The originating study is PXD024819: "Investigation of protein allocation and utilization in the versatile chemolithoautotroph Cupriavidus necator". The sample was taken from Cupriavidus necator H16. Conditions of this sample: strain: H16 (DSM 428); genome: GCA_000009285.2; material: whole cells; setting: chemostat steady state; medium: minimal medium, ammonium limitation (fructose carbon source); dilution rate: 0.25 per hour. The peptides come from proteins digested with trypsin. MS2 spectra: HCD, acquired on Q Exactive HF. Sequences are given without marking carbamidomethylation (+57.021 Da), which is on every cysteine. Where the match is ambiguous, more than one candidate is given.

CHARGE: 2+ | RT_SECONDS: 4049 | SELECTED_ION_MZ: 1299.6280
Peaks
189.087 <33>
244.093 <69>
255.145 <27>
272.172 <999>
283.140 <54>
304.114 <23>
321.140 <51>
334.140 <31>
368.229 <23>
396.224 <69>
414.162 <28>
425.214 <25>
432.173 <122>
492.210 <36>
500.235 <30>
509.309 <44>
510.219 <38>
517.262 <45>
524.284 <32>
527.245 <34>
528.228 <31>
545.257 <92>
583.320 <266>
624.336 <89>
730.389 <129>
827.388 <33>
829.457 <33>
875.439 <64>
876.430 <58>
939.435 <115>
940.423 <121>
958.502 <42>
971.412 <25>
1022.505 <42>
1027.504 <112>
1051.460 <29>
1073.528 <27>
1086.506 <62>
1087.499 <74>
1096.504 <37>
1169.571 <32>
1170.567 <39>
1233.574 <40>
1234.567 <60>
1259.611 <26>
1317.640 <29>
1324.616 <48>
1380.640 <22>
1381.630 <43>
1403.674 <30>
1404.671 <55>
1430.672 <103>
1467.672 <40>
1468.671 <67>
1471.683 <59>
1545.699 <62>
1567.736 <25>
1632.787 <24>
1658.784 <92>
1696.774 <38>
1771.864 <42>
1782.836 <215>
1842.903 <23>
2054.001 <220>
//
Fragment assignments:
ion	m/z
y2	272.172
y5	583.320
y6	730.389
y7	829.457
y8	958.502
y9	1073.528
y10	1259.611
y12	1430.672
y13	1545.699
y14	1658.784
y15	1771.864
y16	1842.903
y19	2054.001
y19^2	1027.504
b2	189.087
b3	304.114
b4	432.173
b5	545.257
b9	827.388
y2-NH3	255.145
b4-H2O	414.162
b5-H2O	527.245
b5-NH3	528.228
a5	517.262
internal DQ	244.093
internal PGGA	283.140
internal QLPG	396.224
internal PGGAIL	509.309
Ranking:
* STDQLPGGAILN[Deamidated]GNWDEVFPVDPR	0.99
PTMs: deamidation on N12 | Theoretical neutral mass: 2597.2398 Da | Mass error: +0.6 ppm | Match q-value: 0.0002 | Protein: Uptake hydrogenase large subunit (hoxG, P31891) | Residues: 317-340 | Protein's organism: Cupriavidus necator | Observed mass: 2597.241 Da | Order not fixed by the main ion series: S1-T2, P6-G8, G13-N14, P20-D22, P23-R24